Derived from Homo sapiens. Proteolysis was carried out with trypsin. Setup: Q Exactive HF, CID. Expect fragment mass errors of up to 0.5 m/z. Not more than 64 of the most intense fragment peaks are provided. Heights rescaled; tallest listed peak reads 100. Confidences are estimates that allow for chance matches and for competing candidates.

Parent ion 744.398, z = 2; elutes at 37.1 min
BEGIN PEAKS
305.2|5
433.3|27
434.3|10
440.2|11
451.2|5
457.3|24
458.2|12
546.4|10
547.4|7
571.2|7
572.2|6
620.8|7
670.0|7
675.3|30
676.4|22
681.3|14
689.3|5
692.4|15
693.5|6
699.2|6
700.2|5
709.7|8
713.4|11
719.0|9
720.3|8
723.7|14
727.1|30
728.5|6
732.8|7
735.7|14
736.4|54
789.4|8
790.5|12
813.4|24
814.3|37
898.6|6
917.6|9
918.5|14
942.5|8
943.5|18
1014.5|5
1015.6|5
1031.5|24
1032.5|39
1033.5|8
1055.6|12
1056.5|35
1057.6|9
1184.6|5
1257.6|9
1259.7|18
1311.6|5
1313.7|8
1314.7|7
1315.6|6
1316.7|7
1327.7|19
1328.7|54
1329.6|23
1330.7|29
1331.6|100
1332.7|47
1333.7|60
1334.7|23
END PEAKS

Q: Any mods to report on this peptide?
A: Yes; a TMTpro tag on the N-terminus.

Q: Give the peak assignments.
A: 433.3 -> b1; 434.3 -> b1 M+1; 440.2 -> y4-NH3; 457.3 -> y4; 546.4 -> b2; 571.2 -> y5; 675.3 -> b3; 681.3 -> y6-H2O; 735.7 -> prec-H2O++; 789.4 -> b4; 813.4 -> y7; 917.6 -> b5; 942.5 -> y8; 1014.5 -> b6-NH3; 1031.5 -> b6; 1055.6 -> y9; 1313.7 -> b9; 1314.7 -> b9 M+1

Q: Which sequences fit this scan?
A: [TMTpro]-QLENQNPQGR
Match confidence: very strong
Other possibilities: none close

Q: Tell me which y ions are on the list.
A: y4, y5, y7, y8 and y9.